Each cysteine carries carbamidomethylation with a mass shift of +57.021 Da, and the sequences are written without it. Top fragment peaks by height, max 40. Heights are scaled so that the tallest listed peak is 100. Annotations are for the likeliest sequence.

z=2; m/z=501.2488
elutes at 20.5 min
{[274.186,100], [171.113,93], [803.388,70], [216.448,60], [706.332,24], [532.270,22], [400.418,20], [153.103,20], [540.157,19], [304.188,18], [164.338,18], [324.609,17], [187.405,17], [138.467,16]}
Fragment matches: 274.186 y2+ +VR, 706.332 y6+, 803.388 y7+ +P, 171.113 a2+
Potential peptides:
1. TPPTSEDVR [0.90]
Mods: none
Chemical formula: C41H68N12O17
Calculated mass: 1000.4825 Da
Explained intensity: 56%
Bond coverage: 3 of 8
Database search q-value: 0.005
Order not fixed by the main ion series: T1-P2, T4-D7, V8-R9

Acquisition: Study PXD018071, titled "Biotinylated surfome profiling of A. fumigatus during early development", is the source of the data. The biological source of the sample is Aspergillus fumigatus CEA10. The sample: strain: CEA10; extract: SDS buffer extract. The proteins were cleaved with trypsin. Measured on Q Exactive HF.